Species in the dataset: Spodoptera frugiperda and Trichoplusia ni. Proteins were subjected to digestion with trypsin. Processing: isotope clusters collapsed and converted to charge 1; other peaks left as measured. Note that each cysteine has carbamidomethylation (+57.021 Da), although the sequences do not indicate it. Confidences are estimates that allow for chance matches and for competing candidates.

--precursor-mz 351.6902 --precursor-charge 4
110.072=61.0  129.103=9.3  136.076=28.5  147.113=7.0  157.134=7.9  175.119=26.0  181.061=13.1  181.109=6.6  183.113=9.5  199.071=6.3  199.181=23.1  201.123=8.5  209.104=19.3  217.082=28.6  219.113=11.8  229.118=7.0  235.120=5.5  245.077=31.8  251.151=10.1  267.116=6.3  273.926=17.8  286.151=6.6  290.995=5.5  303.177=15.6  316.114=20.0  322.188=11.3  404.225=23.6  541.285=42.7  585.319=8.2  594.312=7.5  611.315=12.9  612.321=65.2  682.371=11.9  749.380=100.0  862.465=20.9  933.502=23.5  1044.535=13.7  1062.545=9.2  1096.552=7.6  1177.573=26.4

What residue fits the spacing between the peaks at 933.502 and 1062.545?
Measured gap 129.043 versus residue mass 129.043: a match to glutamate (E).

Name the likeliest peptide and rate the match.
IIDEALHAHTQR (0.99)

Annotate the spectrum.
immonium H = 110.072 | y1 = 175.119 | HA-CO internal = 181.109 | a2 = 199.181 | ID-CO internal = 201.123 | HA internal = 209.104 | DE-CO internal = 217.082 | ID internal = 229.118 | DE internal = 245.077 | LH internal = 251.151 | y2-NH3 = 286.151 | y2 = 303.177 | DEA internal = 316.114 | ALH internal = 322.188 | y3 = 404.225 | y4 = 541.285 | y5-H2O = 594.312 | y5 = 612.321 | y6 = 749.380 | y7 = 862.465 | y8 = 933.502 | y9-H2O = 1044.535 | y9 = 1062.545 | y10 = 1177.573

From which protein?
LOW QUALITY PROTEIN: enhancer of mRNA-decapping protein 4 (LOC118273582, A0A9R0ENE5, Spodoptera frugiperda), residues 778 to 789 (other genes whose proteins hold it: 1).

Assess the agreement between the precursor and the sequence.
From the calculated m/z, 351.6902, an error of 0.0 ppm follows.

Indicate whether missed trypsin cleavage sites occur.
There are none.

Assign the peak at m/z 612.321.
m/z 612.321: y5, the last 5 residues (AHTQR), charge 1+.